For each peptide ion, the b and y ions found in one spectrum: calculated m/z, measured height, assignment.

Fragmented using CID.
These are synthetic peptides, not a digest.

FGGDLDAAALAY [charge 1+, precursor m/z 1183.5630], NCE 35
605.257 4 b6
676.294 6 b7
747.331 12 b8
818.368 26 b9
931.452 57 b10
1002.489 100 b11
1036.495 1 y11

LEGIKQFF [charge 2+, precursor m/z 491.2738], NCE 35
166.086 18 y1
243.134 41 b2
300.155 6 b3
313.155 8 y2
408.734 5 b7(2+)
413.239 13 b4
434.732 3 y7(2+)
441.213 2 y3
541.334 1 b5
569.308 25 y4
669.393 10 b6
682.392 4 y5
739.414 100 y6
816.461 42 b7
868.456 5 y7

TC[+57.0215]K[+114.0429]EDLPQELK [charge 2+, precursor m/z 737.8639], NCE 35
260.197 9 y2
262.086 15 b2
364.221 3 y6(2+)
374.650 3 b5(2+)
389.239 9 y3
421.735 32 y7(2+)
431.192 3 b6(2+)
479.719 4 b7(2+)
486.256 6 y8(2+)
504.223 20 b3
517.298 6 y4
543.748 4 b8(2+)
607.325 45 y9(2+)
608.269 14 b9(2+)
614.351 100 y5
633.266 11 b4
664.811 7 b10(2+)
687.340 27 y10(2+)
727.435 29 y6
748.293 12 b5
842.462 28 y7
861.377 50 b6
958.430 3 b7
971.504 36 y8
1086.488 9 b8
1213.642 22 y9
1215.531 15 b9
1328.615 15 b10

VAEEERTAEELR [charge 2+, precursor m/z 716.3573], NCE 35
288.203 63 y2
300.155 3 b3
357.674 2 b6(2+)
417.246 23 y3
429.198 3 b4
437.741 13 y7(2+)
443.717 20 b8(2+)
502.262 34 y8(2+)
546.288 5 y4
558.241 4 b5
566.783 26 y9(2+)
572.759 6 b10(2+)
617.325 12 y5
629.302 1 b11(2+)
631.305 7 y10(2+)
666.823 6 y11(2+)
718.373 2 y6
815.389 3 b7
874.474 2 y7
886.427 4 b8
1015.469 39 b9
1144.512 100 b10
1257.596 17 b11

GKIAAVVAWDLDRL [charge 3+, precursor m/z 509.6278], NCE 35
288.203 4 y2
320.213 7 b7(2+)
355.732 22 b8(2+)
403.230 19 y3
409.214 33 y6(2+)
441.282 4 b5
444.732 22 y7(2+)
448.771 15 b9(2+)
494.267 37 y8(2+)
516.314 22 y4
540.350 37 b6
562.827 11 b11(2+)
620.340 7 b12(2+)
631.341 41 y5
639.419 19 b7
698.391 100 b13(2+)
710.456 19 b8
817.420 22 y6
888.457 7 y7

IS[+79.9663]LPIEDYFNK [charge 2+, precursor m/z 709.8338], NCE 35
261.156 6 y2
281.090 3 b2
394.174 7 b3
408.224 7 y3
513.251 24 y8(2+)
569.793 15 y9(2+)
571.287 27 y4
604.311 6 b5
653.292 13 y10(2+)
686.314 27 y5
733.353 2 b6
815.357 21 y6
848.380 9 b7
928.441 5 y7
1025.494 100 y8
1138.578 11 y9
1272.555 1 b10
1305.576 2 y10

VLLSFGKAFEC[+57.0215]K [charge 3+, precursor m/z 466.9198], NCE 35
213.160 8 b2
326.244 1 b3
493.742 2 y8(2+)
537.258 7 y9(2+)
593.800 100 y10(2+)
650.342 10 y11(2+)

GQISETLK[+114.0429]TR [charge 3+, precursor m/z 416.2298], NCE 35
175.119 1 y1
186.087 17 b2
259.656 6 y3(2+)
276.167 7 y2
299.171 6 b3
316.198 5 y4(2+)
366.722 7 y5(2+)
386.203 1 b4
431.243 3 y6(2+)
474.759 47 y7(2+)
486.261 1 b8(2+)
518.305 10 y3
531.301 100 y8(2+)
536.785 2 b9(2+)
616.294 1 b6
631.389 2 y4
732.436 2 y5

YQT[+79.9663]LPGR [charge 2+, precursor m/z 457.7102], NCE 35
175.119 3 y1
232.140 2 y2
292.129 63 b2
329.193 100 y3
376.179 12 y6(2+)
442.277 55 y4
473.143 24 b3
586.227 8 b4
623.291 44 y5
751.350 2 y6